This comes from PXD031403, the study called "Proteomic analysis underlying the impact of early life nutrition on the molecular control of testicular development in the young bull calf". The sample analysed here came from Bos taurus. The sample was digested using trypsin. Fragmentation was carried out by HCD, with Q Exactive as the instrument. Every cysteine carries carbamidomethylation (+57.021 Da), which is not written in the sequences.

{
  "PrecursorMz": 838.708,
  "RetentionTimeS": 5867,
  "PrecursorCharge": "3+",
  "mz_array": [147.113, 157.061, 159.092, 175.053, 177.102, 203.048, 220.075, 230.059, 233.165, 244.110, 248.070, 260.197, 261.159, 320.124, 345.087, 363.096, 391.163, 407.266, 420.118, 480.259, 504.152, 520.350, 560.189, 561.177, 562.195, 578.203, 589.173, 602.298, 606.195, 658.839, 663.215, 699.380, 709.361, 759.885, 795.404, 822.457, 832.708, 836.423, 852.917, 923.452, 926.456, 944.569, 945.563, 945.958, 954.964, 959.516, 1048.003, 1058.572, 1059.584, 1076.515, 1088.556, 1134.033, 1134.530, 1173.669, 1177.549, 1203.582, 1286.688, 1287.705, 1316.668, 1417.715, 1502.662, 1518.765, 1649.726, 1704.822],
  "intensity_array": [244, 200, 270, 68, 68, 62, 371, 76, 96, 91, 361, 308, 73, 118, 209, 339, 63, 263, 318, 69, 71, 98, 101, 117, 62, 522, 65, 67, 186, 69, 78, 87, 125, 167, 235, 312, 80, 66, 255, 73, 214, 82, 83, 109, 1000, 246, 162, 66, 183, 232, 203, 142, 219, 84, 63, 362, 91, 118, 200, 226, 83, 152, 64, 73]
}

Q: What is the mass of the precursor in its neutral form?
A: M = (m/z − 1.00728) × 3 = 2513.102 Da.

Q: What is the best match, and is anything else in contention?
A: CSDGWGFDATTLDEHGNMLFLK (prob. 0.99)

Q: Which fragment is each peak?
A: 147.113 y1; 159.092 immonium W; 220.075 a2; 230.059 b2-H2O; 233.165 internal LF-CO; 244.110 internal GW; 248.070 b2; 260.197 y2; 261.159 internal LF; 320.124 internal GFD; 345.087 b3-H2O; 363.096 b3; 391.163 internal GFDA; 407.266 y3; 420.118 b4; 480.259 y8^2; 520.350 y4; 578.203 a5; 602.298 y10^2; 606.195 b5; 658.839 y11^2; 663.215 b6; 709.361 y12^2; 759.885 y13^2; 795.404 y14^2; 822.457 y7; 832.708 parent-H2O^3; 852.917 y15^2; 926.456 y16^2; 945.958 y17-H2O^2; 954.964 y17^2; 959.516 y8; 1048.003 y18^2; 1076.515 y19^2; 1088.556 y9; 1134.033 y20^2; 1134.530 y20^2 M+1; 1177.549 y21^2; 1203.582 y10; 1316.668 y11; 1417.715 y12; 1518.765 y13; 1704.822 y15

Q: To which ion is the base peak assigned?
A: The ion observed at m/z 954.964 is y17^2. It represents the last 17 residues (GFDATTLDEHGNMLFLK), charge 2+.

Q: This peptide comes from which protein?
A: Hemopexin (HPX, Q3SZV7), residues 52 to 73.

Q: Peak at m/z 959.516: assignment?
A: Identity of m/z 959.516: y8 - the last 8 residues (HGNMLFLK), charge 1+.